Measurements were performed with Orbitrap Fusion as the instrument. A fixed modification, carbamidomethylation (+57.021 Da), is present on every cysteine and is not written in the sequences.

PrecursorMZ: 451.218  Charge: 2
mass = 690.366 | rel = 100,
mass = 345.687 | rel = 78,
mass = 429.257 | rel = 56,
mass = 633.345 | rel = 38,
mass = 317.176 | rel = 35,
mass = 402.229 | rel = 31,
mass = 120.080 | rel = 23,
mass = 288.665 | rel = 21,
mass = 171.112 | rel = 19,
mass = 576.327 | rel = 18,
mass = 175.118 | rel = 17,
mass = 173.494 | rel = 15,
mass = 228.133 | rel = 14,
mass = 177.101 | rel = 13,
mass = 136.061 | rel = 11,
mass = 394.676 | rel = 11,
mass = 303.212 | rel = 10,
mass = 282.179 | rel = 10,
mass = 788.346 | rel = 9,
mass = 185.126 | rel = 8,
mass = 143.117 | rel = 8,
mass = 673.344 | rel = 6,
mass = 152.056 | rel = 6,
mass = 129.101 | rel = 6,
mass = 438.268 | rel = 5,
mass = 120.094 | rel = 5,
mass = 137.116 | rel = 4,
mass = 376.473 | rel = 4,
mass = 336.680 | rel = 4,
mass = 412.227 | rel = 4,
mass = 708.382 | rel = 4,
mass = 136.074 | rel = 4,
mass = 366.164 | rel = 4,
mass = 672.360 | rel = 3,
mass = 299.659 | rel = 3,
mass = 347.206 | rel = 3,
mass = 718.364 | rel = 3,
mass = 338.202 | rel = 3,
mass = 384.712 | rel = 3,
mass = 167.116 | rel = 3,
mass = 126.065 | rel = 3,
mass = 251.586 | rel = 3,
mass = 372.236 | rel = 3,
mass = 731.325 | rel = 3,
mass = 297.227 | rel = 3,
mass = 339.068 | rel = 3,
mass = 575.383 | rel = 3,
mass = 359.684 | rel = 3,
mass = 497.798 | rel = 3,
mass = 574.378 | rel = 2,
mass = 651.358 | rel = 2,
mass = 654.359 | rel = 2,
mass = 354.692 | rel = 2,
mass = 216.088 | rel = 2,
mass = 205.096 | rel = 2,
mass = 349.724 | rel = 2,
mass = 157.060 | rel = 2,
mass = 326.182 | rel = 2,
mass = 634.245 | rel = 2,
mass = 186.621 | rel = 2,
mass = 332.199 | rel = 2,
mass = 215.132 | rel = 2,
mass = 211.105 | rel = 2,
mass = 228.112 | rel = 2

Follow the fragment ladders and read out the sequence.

The neutral mass calculated from the precursor m/z 451.218 and charge 2+ is 900.421 Da.

Reading from the C-terminal end, the y series starts at water plus a proton (19.018):
y1 175.118: +156.100 = R
y2 303.212: +128.094 = K
y 731.325: +428.113 = an unread stretch
y 788.346: +57.021 = G
Going from the last y ion to the whole peptide (MH+): 113.08 = L/I

The b-ion series, read from the N-terminus, with a start of 1.007 (one proton):
b2 171.112: +170.105 = perhaps A + V, or G + L/I (order unknown)
b3 228.133: +57.021 = G

The complement of y 303.212 lies 371.09 from b 228.133: an unread stretch

Result: LGG(371.09 Da)KR, incomplete where a mass is shown. Each L may be isoleucine.

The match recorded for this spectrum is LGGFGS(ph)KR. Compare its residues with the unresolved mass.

371.09 Da is FGS(ph), whose residues add up to 371.088.
Whole peptide: calculated 900.422 Da, measured 900.421.

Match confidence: near certain
Fragment ions: 120.080: immonium F; 143.117: a2; 171.112: b2; 175.118: y1; 177.101: internal-GF-CO; 205.096: internal-GF; 215.132: y4-H3PO4(2+); 228.133: b3; 288.665: y5-H3PO4(2+); 303.212: y2; 317.176: y6-H3PO4(2+); 345.687: y7-H3PO4(2+); 366.164: y6(2+); 372.236: y3-H3PO4; 394.676: y7(2+); 402.229: prec-H3PO4(2+); 429.257: y4-H3PO4; 576.327: y5-H3PO4; 633.345: y6-H3PO4; 690.366: y7-H3PO4; 731.325: y6; 788.346: y7